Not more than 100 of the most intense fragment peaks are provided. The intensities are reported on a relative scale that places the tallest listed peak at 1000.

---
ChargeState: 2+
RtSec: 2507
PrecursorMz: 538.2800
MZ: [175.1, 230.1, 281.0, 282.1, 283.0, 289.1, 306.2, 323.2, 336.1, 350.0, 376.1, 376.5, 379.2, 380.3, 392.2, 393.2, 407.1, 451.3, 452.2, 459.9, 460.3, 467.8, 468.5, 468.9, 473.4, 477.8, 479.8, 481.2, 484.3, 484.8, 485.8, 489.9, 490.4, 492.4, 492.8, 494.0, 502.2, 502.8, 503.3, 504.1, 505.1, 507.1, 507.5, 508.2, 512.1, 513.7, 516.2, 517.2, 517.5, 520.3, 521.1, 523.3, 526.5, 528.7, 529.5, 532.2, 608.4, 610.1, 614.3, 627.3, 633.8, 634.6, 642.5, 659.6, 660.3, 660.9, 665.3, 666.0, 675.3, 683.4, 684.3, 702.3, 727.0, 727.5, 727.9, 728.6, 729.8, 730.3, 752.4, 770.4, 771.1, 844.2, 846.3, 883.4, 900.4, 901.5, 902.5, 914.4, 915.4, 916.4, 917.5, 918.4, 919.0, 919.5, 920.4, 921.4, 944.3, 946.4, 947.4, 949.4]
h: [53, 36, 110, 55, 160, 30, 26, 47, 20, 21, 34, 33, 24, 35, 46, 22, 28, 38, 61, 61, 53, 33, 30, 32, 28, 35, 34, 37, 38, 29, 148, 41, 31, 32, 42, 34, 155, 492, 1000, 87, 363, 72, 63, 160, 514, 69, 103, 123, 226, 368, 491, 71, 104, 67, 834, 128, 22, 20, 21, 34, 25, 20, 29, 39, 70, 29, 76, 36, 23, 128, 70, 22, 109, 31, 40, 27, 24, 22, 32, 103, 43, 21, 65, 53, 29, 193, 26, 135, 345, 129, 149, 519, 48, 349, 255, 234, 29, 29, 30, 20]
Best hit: (+304.21)-SGAYSMR
Conf.: 99%
Alternative assignments: none in contention
Modifications: a TMTpro tag on the N-terminus | Formula: C39[13C]7H75N11[15N]2O14S | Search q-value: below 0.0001 | Protein: Uncharacterized protein (KY5_3090, A0A291Q967) | Residues: 186-192 | Species: Streptomyces formicae | Observed mass: 1074.545 Da
Fragment assignments:
- 175.1: y(1)
- 306.2: y(2)
- 392.2: b(1)
- 492.4: a(3)
- 502.2: b(3)-18
- 520.3: b(3)
- 529.5: precursor-18^2
- 627.3: y(5)
- 665.3: b(4)-18
- 683.4: b(4)
- 752.4: b(5)-18
- 770.4: b(5)
- 883.4: b(6)-18
- 901.5: b(6)
- 902.5: b(6) M+1

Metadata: The sample under study is from Streptomyces formicae. The sample: material: whole-cell biomass; medium: SFM agar; time: 5 days growth. The proteins were cleaved with trypsin. For these measurements the instrument was Orbitrap Eclipse and fragmentation was done by CID. Fragment tolerance: 0.5 m/z.